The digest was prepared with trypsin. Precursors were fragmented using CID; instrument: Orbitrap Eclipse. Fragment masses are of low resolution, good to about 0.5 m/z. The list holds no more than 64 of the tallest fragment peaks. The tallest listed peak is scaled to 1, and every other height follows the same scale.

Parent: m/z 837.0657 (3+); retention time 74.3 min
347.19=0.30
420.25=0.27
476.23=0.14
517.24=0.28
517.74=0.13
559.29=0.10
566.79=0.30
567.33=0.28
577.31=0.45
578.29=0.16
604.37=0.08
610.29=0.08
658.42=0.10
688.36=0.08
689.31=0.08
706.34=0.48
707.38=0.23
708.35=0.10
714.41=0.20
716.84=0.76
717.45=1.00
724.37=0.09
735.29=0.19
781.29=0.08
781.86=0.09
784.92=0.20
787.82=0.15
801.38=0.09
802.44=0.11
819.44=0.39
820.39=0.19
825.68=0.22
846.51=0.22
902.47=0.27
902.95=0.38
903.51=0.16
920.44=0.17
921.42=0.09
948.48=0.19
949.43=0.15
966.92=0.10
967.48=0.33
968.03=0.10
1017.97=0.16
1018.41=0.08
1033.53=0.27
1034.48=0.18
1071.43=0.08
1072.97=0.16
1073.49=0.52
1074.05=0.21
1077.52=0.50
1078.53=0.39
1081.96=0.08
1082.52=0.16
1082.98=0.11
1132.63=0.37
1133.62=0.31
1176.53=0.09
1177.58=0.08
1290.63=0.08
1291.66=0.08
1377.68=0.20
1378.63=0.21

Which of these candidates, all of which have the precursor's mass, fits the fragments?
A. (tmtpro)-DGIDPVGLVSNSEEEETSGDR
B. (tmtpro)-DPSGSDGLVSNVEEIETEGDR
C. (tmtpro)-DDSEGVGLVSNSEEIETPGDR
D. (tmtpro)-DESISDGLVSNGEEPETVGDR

(B)
Tally of matched b and y ions: 5 for A, 17 for B, 9 for C and 3 for D.

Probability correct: 99%
Explained peaks: {"347.19": "y3", "476.23": "y4", "577.31": "y5", "706.34": "y6", "819.44": "y7", "948.48": "y8", "1077.52": "y9", "1176.53": "y10", "1290.63": "y11", "1377.68": "y12", "420.25": "b1", "517.24": "b2", "604.37": "b3", "920.44": "b7", "1033.53": "b8", "1132.63": "b9", "566.79": "b9++", "610.29": "b10++", "716.84": "b12++", "902.95": "b15++", "966.92": "b16++", "1081.96": "b18++", "559.29": "y5-H2O", "688.36": "y6-H2O", "801.38": "y7-H2O", "802.44": "y7-NH3", "658.42": "b11-H2O++", "578.29": "y5 isotope", "707.38": "y6 isotope", "820.39": "y7 isotope", "921.42": "b7 isotope", "1034.48": "b8 isotope", "1078.53": "y9 isotope", "1133.62": "b9 isotope", "1177.58": "y10 isotope", "1291.66": "y11 isotope"}